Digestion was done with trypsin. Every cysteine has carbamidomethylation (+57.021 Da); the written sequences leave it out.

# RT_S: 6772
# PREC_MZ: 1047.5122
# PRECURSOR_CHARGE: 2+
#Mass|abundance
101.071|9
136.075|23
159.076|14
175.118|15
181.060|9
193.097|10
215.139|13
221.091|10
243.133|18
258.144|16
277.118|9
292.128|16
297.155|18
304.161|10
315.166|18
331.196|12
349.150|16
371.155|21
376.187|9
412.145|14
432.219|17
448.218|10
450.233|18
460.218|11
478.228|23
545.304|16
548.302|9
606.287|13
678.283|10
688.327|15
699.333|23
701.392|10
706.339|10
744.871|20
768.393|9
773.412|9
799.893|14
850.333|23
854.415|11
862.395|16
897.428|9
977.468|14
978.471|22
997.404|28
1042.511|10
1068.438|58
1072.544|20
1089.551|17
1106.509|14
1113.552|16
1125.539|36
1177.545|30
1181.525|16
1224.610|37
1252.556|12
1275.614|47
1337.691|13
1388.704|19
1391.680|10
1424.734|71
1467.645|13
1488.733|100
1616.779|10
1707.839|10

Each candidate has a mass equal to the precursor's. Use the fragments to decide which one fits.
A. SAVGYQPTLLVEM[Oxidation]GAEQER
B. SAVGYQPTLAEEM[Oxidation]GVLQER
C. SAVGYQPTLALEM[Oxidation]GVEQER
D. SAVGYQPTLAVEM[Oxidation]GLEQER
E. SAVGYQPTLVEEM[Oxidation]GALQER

Candidate B, SAVGYQPTLAEEM[Oxidation]GVLQER. b and y ion matches: 13 for A, 17 for B, 14 for C, 14 for D and 14 for E.

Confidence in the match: very strong, 99%
Peak assignments:
101.071 Q immonium
136.075 Y immonium
159.076 b2
175.118 y1
258.144 b3
297.155 b4-H2O
304.161 y2
315.166 b4
349.150 int(GYQ)
432.219 y3
448.218 int(VGYQ)
450.233 a5
460.218 b5-H2O
478.228 b5
545.304 y4
606.287 b6
701.392 y6
744.871 y13++
799.893 y14-H2O++
977.468 y8
1042.511 y9-CH4SO
1106.509 y9
1113.552 y10-CH4SO
1177.545 y10
1391.680 y12
1424.734 y13-CH4SO
1488.733 y13
1616.779 y14